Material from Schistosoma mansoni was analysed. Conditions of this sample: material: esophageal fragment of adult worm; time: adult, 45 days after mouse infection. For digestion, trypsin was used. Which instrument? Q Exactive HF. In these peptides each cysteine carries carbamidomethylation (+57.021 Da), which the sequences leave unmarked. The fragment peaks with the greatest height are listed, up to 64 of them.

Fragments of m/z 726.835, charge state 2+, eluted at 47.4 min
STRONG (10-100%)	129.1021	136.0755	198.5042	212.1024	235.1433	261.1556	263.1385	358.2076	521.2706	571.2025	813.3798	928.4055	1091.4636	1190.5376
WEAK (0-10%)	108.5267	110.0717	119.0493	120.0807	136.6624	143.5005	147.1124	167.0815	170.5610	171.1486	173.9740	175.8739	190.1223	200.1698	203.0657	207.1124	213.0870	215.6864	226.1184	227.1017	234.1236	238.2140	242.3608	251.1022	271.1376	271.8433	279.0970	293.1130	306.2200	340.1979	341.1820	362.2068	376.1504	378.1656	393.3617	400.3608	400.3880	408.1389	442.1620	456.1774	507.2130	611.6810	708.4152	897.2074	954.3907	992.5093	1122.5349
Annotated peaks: {"147.1124": "y1 +K", "261.1556": "y2 +N", "358.2076": "y3 +P", "521.2706": "y4 +Y", "813.3798": "y6 +YE", "928.4055": "y7 +D", "1091.4636": "y8 +Y", "1190.5376": "y9 +V", "263.1385": "b2 +YV", "362.2068": "b3 +V", "129.1021": "y1-H2O", "340.1979": "y3-H2O", "341.1820": "y3-NH3", "235.1433": "a2", "212.1024": "int. PN", "251.1022": "int. YD-CO", "279.0970": "int. YD", "293.1130": "int. YE", "378.1656": "int. VYD", "408.1389": "int. DYE", "442.1620": "int. YDY", "456.1774": "int. YEY", "571.2025": "int. YDYE", "136.0755": "imm. Y"}
Proposed peptide: YVVYDYEYPNK
Match confidence: near certain, 99%
Formula: C70H93N13O21
Monoisotopic mass: 1451.6609 Da
Share of listed intensity explained: 82%
Bond coverage: 8 of 10
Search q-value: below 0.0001
Source protein: Putative actin-depolymerizing factor (G4VGX1)
Residues: 67-77
Neutral mass: 1451.655 Da